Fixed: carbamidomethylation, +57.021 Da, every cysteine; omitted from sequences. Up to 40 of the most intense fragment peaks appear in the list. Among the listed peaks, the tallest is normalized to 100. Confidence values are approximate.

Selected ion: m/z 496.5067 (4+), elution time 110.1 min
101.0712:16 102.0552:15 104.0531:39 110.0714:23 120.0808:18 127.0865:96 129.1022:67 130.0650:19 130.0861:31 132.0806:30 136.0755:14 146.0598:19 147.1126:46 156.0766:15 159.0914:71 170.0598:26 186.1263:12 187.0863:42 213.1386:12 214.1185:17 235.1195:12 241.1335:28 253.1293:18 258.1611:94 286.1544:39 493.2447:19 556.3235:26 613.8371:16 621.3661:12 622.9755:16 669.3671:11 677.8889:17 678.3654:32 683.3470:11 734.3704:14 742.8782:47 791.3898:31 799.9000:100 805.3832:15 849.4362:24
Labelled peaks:
- y1 +K, 147.11
- y4 +SMQ, 493.24
- y9++, 556.32
- y10++ +D, 613.84
- y12++ +EE, 742.88
- y13++ +N, 799.90
- y14++ +V, 849.44
- b2 +VW, 286.15
- y1-H2O, 129.10
- y1-NH3, 130.09
- y12-NH3++, 734.37
- y13-NH3++, 791.39
- a2, 258.16
- VN internal, 214.12
- imm(Q), 101.07
- imm(E), 102.06
- imm(M), 104.05
- imm(H), 110.07
- imm(W), 159.09
Best candidate: VWVNEEDHLRVISMQK
Certainty: high, 99%
Mods: none; Molecular formula: C87H139N25O26S; Mass error: -3.4 ppm; Explained intensity: 61%; Bond coverage: 7 of 15; Source protein: Creatine kinase B-type (CKB, P12277); Residues: 227-242; Peptide ends: one end was not made by the enzyme

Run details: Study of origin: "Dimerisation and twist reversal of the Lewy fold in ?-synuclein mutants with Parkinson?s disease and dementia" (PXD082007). Sample from Homo sapiens. Recorded for this sample: material: brain; extract: sarkosyl-insoluble fraction; method: label-free LC-MS/MS, Q Exactive Plus. Peptides were produced with trypsin as the protease. Method used for fragmentation: HCD.